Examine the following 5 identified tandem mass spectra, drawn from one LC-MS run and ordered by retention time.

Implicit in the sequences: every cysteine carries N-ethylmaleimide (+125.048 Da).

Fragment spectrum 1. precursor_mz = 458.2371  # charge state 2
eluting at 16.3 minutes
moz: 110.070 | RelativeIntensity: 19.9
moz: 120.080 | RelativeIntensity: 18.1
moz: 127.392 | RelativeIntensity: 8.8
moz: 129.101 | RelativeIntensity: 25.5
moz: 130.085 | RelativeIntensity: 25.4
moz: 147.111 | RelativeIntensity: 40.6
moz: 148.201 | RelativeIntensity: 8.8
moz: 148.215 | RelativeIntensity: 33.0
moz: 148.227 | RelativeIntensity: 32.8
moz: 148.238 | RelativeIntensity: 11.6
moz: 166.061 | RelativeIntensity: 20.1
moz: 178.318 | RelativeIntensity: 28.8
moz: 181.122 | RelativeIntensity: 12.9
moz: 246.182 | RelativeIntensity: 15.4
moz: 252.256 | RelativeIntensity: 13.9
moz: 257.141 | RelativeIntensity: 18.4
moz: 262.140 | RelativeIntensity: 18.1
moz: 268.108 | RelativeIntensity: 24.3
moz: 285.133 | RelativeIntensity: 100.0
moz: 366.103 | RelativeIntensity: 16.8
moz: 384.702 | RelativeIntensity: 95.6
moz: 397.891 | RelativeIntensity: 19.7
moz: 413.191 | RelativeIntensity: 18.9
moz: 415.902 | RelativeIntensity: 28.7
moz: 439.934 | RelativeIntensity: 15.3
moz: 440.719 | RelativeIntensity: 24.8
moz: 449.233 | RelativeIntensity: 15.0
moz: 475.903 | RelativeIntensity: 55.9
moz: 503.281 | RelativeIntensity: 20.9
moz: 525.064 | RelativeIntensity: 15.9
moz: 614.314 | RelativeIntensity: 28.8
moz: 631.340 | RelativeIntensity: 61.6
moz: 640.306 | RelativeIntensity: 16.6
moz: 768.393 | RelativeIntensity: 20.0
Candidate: FHQGALDK (prob. 0.99)
Molecular formula: C41H62N12O12 | Observed mass: 914.460 Da
Assigned peaks: 110.070: H immonium, 120.080: F immonium, 129.101: y1-H2O, 130.085: y1-NH3, 147.111: y1, 257.141: a2, 262.140: y2, 285.133: b2, 384.702: y7++, 413.191: b3, 449.233: p-H2O++, 503.281: y5, 614.314: y6-NH3, 631.340: y6, 768.393: y7

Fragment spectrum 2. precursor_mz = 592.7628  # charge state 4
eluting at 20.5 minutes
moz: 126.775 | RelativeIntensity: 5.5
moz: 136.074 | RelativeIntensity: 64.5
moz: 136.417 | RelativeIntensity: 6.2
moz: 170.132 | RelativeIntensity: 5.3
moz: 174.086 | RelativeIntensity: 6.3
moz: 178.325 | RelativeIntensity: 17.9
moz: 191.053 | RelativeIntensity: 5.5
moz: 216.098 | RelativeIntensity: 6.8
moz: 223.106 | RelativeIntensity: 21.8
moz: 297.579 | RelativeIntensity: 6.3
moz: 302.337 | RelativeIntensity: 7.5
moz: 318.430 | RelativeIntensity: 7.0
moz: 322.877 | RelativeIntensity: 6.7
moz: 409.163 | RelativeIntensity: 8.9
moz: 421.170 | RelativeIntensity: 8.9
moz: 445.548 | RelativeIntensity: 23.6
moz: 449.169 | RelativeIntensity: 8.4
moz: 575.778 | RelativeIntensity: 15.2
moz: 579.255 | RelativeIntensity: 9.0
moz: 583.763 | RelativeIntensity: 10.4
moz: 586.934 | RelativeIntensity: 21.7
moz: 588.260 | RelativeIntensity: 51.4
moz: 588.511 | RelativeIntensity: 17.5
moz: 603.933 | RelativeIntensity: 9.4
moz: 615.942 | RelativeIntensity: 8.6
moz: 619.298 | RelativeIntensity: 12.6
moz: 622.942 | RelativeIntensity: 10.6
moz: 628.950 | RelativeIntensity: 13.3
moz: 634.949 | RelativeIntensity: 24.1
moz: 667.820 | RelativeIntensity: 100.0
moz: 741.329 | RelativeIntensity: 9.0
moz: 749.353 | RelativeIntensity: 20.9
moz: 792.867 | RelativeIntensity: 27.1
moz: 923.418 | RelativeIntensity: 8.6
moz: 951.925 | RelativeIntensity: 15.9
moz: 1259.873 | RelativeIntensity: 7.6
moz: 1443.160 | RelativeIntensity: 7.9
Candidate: QSSYGSSSSYPSHQQYPHGQR (prob. 0.90)
Molecular formula: C100H142N32O36 | Observed mass: 2367.022 Da
Assigned peaks: 136.074: Y immonium, 216.098: b2, 445.548: y11+++, 449.169: b4-NH3, 575.778: y9++, 586.934: y15+++, 588.260: p-H2O++++, 588.511: p-NH3++++, 615.942: y16+++, 619.298: y10++, 634.949: y17+++, 667.820: y11++, 741.329: int. PSHQQY, 749.353: y12++, 792.867: y13++, 923.418: y16++, 951.925: y17++

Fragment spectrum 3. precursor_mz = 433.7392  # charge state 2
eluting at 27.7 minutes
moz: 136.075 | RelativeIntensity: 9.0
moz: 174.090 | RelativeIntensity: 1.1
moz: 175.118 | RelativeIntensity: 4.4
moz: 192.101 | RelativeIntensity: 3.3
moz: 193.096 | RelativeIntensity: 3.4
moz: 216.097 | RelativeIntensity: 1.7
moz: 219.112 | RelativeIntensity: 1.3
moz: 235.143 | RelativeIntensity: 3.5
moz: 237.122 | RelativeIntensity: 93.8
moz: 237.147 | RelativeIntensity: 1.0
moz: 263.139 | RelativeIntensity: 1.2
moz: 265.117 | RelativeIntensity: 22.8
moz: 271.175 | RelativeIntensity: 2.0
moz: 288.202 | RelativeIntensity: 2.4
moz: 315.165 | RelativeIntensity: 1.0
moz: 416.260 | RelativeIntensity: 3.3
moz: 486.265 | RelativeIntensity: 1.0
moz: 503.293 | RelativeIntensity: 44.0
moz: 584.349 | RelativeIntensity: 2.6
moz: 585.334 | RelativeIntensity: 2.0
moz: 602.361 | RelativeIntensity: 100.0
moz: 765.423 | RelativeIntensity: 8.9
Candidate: TYVSQIR (prob. 0.99)
Molecular formula: C38H63N11O12 | Observed mass: 865.464 Da
Assigned peaks: 136.075: Y immonium, 175.118: y1, 216.097: int. SQ, 235.143: int. YV-CO, 237.122: a2, 263.139: int. YV, 265.117: b2, 271.175: y2-NH3, 288.202: y2, 315.165: int. VSQ, 416.260: y3, 486.265: y4-NH3, 503.293: y4, 584.349: y5-H2O, 585.334: y5-NH3, 602.361: y5, 765.423: y6

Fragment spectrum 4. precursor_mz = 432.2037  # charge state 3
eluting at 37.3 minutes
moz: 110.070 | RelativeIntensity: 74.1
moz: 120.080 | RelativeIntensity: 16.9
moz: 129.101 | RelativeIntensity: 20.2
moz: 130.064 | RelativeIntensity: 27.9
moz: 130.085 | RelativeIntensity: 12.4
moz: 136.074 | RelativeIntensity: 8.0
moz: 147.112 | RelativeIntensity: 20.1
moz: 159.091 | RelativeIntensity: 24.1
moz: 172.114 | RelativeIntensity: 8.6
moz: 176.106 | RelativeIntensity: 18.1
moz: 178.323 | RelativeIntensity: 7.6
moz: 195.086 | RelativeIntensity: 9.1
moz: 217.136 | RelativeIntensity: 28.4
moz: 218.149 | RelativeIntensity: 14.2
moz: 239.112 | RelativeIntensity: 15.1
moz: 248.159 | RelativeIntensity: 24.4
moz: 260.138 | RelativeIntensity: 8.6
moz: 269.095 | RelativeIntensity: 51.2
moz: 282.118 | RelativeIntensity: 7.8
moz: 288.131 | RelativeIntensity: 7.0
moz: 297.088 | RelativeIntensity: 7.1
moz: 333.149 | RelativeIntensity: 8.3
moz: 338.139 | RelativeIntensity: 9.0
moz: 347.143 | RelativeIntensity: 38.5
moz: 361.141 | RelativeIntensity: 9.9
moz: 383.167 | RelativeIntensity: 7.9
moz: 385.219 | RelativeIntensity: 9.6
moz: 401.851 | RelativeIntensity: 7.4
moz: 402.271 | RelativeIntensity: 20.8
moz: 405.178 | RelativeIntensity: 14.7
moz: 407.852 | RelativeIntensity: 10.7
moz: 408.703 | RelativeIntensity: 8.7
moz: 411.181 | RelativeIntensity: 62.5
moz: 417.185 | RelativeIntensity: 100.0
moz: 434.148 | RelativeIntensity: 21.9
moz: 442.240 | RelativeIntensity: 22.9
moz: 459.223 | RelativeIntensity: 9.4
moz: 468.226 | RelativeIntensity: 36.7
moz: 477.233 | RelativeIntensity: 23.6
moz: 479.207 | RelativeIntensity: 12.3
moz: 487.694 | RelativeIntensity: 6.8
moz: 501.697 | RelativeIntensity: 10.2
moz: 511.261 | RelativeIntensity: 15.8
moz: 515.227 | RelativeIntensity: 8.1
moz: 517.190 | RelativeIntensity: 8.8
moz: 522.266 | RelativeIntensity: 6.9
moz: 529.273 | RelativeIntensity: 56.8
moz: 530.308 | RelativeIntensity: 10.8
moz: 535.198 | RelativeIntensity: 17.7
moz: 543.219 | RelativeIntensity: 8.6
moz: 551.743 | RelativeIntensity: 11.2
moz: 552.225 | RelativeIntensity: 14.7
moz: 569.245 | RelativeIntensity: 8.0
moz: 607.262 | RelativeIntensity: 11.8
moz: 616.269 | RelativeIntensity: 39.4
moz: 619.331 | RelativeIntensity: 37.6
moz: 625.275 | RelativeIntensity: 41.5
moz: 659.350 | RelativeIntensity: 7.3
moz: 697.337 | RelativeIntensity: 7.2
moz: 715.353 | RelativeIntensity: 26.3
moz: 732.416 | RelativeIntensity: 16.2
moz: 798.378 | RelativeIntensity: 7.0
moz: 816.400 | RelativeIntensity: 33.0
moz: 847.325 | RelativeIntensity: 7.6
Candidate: CIHTWSGHTK (prob. 0.99)
Molecular formula: C57H83N17O16S | Observed mass: 1293.589 Da
Assigned peaks: 110.070: H immonium, 129.101: y1-H2O, 130.085: y1-NH3, 147.112: y1, 159.091: W immonium, 248.159: y2, 282.118: int. SGH, 383.167: int. SGHT, 385.219: y3, 408.703: y7++, 442.240: y4, 468.226: y8-H2O++, 477.233: y8++, 479.207: b3, 511.261: y5-H2O, 529.273: y5, 697.337: y6-H2O, 715.353: y6, 816.400: y7

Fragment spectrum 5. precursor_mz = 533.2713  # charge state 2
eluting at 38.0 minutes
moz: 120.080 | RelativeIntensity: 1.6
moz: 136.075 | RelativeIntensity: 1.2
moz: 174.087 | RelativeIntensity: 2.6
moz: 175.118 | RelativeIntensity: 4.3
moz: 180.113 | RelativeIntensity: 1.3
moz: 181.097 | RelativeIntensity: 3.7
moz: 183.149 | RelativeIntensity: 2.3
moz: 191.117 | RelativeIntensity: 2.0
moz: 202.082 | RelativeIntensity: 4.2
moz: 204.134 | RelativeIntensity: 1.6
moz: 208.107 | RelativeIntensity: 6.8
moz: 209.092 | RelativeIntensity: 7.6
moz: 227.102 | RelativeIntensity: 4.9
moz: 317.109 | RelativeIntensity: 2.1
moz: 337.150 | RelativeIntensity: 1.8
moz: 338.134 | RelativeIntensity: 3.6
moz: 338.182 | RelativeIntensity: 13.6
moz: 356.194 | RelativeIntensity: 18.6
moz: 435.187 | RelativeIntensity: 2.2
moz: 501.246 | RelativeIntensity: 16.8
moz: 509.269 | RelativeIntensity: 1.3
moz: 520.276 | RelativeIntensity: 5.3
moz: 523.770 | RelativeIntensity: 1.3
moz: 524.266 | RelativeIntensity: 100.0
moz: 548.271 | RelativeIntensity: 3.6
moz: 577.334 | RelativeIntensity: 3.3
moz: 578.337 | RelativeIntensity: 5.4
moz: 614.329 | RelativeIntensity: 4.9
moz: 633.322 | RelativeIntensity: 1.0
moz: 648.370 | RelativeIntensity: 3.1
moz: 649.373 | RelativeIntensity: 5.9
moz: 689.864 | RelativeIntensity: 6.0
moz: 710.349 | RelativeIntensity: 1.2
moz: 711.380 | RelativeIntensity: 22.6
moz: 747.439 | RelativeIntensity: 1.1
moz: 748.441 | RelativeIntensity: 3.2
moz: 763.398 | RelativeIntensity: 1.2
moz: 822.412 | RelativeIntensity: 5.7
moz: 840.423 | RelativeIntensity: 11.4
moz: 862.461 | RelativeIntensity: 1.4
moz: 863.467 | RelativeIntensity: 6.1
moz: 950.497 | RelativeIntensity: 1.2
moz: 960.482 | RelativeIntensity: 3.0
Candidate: QPEPLYYR (prob. 0.99)
Molecular formula: C50H72N12O14 | Observed mass: 1064.528 Da
Assigned peaks: 136.075: Y immonium, 175.118: y1, 208.107: b2-H2O, 209.092: b2-NH3, 227.102: int. PE, 337.150: b3-H2O, 338.134: b3-NH3, 338.182: y2, 356.194: y5++, 435.187: b4-NH3, 501.246: y3, 524.266: p-H2O++, 548.271: b5-NH3, 614.329: y4, 710.349: b6-H2O, 711.380: y5, 822.412: y6-H2O, 840.423: y6
Probable second peptide in the scan: NSDVAPYIGK/2 at m/z 532.27, with 202.082: b2, 204.134: y2, 317.109: b3, 577.334: y5, 648.370: y6, 747.439: y7, 862.461: y8

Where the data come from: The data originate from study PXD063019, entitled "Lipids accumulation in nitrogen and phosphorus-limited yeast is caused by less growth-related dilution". The study covers Yarrowia lipolytica and Rhodotorula toruloides. Recorded for this sample: strain: IFO0880; material: cells; method: label-free data-dependent acquisition, Orbitrap Fusion Lumos. For digestion, trypsin was used. Fragmentation = HCD.